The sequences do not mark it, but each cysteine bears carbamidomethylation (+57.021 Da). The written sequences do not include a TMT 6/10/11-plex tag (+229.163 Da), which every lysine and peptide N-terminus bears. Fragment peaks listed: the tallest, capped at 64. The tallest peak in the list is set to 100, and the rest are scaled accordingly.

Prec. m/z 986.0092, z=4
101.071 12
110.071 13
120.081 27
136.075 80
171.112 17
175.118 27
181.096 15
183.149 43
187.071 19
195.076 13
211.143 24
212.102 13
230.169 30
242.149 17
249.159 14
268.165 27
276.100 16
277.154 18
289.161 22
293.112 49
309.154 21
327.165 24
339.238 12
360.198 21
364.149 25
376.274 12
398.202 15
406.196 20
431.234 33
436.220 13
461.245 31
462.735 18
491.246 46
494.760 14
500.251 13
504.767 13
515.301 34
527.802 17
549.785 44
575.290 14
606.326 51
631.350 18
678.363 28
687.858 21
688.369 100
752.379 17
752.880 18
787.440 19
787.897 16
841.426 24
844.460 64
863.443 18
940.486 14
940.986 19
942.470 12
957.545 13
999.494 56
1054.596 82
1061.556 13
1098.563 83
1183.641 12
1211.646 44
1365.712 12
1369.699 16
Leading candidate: GLDYYTGVIYEAVLLQM(ox)PTQAGEEPLGVGSIAAGGR, 99%
Precursor mass error: -1.4 ppm
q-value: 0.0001
From protein: Histidine--tRNA ligase, cytoplasmic (Hars1, Q61035)
Organism: Mus musculus
Fragment annotation: 688.37 is y8; 1098.56 is b8; 1054.60 is y12; 136.08 is imm. Y; 844.46 is y10; 999.49 is b7; 293.11 is int. YE; 1211.65 is b9; 183.15 is int. PL-CO; 515.30 is b3; 431.23 is y5; 230.17 is intact tag; 678.36 is b4; 175.12 is y1; 268.17 is int. PLG; 364.15 is int. YEA; 841.43 is b5; 211.14 is int. PL; 327.17 is int. PTQ; 289.16 is y3; 309.15 is int. PTQ-H2O; 360.20 is y4; 406.20 is int. IYE; 787.44 is y9; 187.07 is int. GE; 277.15 is int. IY; 631.35 is y7; 171.11 is int. AV; 242.15 is int. LQ; 527.80 is y12++; 276.10 is int. QM(ox); 1369.70 is y15; 398.20 is int. PTQA; 249.16 is int. IY-CO; 957.55 is y11; 942.47 is b6; 1183.64 is y13; 101.07 is imm. Q

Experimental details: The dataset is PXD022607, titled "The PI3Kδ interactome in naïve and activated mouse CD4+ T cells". Species sampled: Mus musculus. Experimental condition: material: CD4+ T cell blasts; extract: streptavidin affinity purification; mixed: p110δ-AviTag vs control pull-down, unstimulated vs TCR-stimulated. The peptides result from digestion with trypsin. The instrument was Q Exactive Plus, and the fragmentation method was HCD.